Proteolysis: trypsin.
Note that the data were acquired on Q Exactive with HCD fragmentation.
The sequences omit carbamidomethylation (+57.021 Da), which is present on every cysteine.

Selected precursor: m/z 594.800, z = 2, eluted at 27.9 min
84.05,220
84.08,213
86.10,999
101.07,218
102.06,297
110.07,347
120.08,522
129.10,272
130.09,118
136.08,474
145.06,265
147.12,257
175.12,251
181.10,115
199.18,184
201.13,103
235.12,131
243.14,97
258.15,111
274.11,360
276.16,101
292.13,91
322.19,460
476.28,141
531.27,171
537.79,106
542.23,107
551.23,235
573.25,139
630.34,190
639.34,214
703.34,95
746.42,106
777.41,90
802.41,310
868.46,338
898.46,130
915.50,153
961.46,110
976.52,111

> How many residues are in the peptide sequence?
10 amino acid residues.

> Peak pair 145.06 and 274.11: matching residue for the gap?
It works out to 129.05, which fits glutamate (E) (residue mass 129.04).

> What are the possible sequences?
SGELYYSIEK
Probability: 0.99

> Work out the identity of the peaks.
{"84.05": "imm E-H2O", "84.08": "imm K-NH3", "86.10": "imm L/I", "102.06": "imm E", "129.10": "y1-H2O", "130.09": "y1-NH3", "136.08": "imm Y", "145.06": "b2", "147.12": "y1", "201.13": "internal SI", "243.14": "internal EL", "258.15": "y2-H2O", "274.11": "b3", "276.16": "y2", "476.28": "y4", "639.34": "y5", "802.41": "y6", "915.50": "y7"}

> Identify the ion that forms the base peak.
The peak at m/z 86.10 is assigned to imm L/I, which represents the immonium ion of leucine or isoleucine.

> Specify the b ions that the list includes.
b2 and b3.